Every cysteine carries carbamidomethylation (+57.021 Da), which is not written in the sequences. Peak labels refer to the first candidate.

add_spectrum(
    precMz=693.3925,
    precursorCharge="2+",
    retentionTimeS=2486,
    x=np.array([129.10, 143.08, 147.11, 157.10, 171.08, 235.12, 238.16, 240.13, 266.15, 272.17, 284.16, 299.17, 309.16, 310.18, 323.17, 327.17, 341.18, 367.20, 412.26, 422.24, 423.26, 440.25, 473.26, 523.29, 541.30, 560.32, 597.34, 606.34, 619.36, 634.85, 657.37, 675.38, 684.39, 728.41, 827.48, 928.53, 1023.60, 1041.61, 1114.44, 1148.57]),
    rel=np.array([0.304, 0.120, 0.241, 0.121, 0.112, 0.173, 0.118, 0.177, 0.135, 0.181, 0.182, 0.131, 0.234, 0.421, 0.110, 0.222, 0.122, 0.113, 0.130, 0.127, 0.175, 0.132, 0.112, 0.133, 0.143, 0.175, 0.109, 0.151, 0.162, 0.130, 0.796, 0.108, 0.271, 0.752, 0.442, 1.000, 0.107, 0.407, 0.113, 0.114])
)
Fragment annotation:
147.11 → y1 +K
310.18 → y2 +Y
423.26 → y3 +I
560.32 → y4 +H
657.37 → y5 +P
728.41 → y6 +A
827.48 → y7 +V
928.53 → y8 +T
1041.61 → y9 +L
157.10 → b2 +VG
1023.60 → y9-H2O
606.34 → y11-H2O²⁺
634.85 → y12-H2O²⁺
327.17 → b4-H2O
440.25 → b5-H2O
541.30 → b6-H2O
473.26 → b10-H2O²⁺
129.10 → a2
684.39 → parent-H2O²⁺
235.12 → internal PH
ID: VGSTLTVAPHIYK, almost certain
PTMs: none
Elemental formula: C64H104N16O18
Calculated mass: 1384.7715 Da
Bond coverage: 10 of 12

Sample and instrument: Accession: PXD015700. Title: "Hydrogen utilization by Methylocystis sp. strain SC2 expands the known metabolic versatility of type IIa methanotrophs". The sample comes from Methylocystis hydrogenophila. Sample details: strain: SC2; material: cells. Proteolysis: trypsin. The mass spectrometer used for acquisition was Q Exactive.